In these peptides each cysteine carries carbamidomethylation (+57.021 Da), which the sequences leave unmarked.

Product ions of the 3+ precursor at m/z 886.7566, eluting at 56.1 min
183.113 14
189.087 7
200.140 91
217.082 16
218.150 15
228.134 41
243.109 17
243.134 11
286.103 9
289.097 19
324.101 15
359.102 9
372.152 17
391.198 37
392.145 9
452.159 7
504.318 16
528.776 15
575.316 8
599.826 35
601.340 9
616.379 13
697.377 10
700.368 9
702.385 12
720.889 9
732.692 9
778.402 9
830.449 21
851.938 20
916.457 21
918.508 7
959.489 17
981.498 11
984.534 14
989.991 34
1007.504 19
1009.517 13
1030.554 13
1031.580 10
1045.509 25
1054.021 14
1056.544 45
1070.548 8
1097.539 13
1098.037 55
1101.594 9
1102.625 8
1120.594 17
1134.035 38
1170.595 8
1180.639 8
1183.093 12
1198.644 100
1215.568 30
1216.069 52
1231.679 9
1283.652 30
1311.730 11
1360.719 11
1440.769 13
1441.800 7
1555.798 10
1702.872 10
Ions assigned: 601.340 y6, 702.385 y7, 830.449 y9, 959.489 y10, 1056.544 y11, 528.776 y11++, 1170.595 y12, 243.134 b2
Peptide: IEAAEVEDVLMGCANPEGATGANIAR [high, 90%]
PTMs: only the fixed ones
Molecular formula: C109H180N32O41S2
Protein match: Acetyl-CoA C-acyltransferase (H16_A1528, Q0KBG1)
Species: Cupriavidus necator
Probable co-eluting peptide: NLYCQFEFDELPAGELDRLEAK/3 at m/z 886.42, with 218.150 y2, 228.134 b2, 391.198 b3, 616.379 y5, 1030.554 y9, 1101.594 y10, 1198.644 y11, 1311.730 y12, 1440.769 y13, 1555.798 y14, 1702.872 y15

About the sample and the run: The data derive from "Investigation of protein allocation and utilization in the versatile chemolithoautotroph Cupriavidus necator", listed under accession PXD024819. The sample derives from Cupriavidus necator H16. Experimental condition: strain: H16 (DSM 428); genome: GCA_000009285.2; material: whole cells; setting: chemostat steady state; medium: minimal medium, ammonium limitation (fructose carbon source); dilution rate: 0.20 per hour. Digested with trypsin. The instrument was Q Exactive HF, and the fragmentation method was HCD.